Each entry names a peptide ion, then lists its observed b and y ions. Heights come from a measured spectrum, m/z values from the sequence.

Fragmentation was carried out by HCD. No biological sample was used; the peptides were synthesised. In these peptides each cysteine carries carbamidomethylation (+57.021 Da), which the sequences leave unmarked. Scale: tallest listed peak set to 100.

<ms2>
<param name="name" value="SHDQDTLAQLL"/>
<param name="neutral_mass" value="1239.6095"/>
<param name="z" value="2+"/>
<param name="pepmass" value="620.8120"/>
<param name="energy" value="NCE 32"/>
<mz>132.102 225.098 245.186 340.125 342.633 373.245 399.175 434.693 468.184 498.723 583.211 684.258 797.342 868.380 996.438 1109.522</mz>
<y>19 7 55 6 8 4 23 24 7 2 14 47 81 73 100 6</y>
<ion>"y(1)" "b(2)" "y(2)" "b(3)" "b(6)++" "y(3)" "b(7)++" "b(8)++" "b(4)" "b(9)++" "b(5)" "b(6)" "b(7)" "b(8)" "b(9)" "b(10)"</ion>
</ms2>

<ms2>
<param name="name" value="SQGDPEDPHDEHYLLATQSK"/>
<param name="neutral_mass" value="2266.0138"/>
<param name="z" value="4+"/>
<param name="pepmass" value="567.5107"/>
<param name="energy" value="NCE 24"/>
<mz>147.113 216.098 234.145 267.648 273.119 324.190 362.203 380.732 388.146 448.841 462.263 463.251 481.241 485.199 503.196 513.591 530.793 534.288 540.890 551.934 578.585 594.948 595.314 614.242 627.299 647.372 652.828 665.641 672.758 678.633 684.648 721.357 727.335 729.269 754.290 760.456 769.884 810.832 827.397 891.918 923.520 940.445</mz>
<y>1 40 1 1 3 1 1 1 7 1 1 3 1 1 2 70 1 9 3 1 1 1 5 1 100 14 2 6 3 2 49 2 1 9 1 6 11 1 4 2 2 6</y>
<ion>"y(1)" "b(2)" "y(2)" "y(5)++" "b(3)" "y(6)++" "y(3)" "y(7)++" "b(4)" "b(12)+++" "y(8)++" "y(4)" "y(12)+++" "b(5)" "b(13)+++" "y(13)+++" "y(9)++" "y(5)" "b(14)+++" "y(14)+++" "b(15)+++" "y(15)+++" "y(10)++" "b(6)" "y(16)+++" "y(6)" "y(11)++" "y(17)+++" "b(12)++" "b(18)+++" "y(18)+++" "y(12)++" "y(19)+++" "b(7)" "b(13)++" "y(7)" "y(13)++" "b(14)++" "y(14)++" "y(15)++" "y(8)" "y(16)++"</ion>
</ms2>

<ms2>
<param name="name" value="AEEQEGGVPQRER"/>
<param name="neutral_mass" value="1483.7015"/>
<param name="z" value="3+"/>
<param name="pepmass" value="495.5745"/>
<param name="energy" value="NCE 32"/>
<mz>175.119 201.087 304.162 330.130 343.191 392.725 421.236 449.746 514.268 578.297 642.818 685.374 707.339</mz>
<y>6 33 1 4 13 2 8 53 46 45 100 3 14</y>
<ion>"y(1)" "b(2)" "y(2)" "b(3)" "y(5)++" "y(6)++" "y(7)++" "y(8)++" "y(9)++" "y(10)++" "y(11)++" "y(5)" "y(12)++"</ion>
</ms2>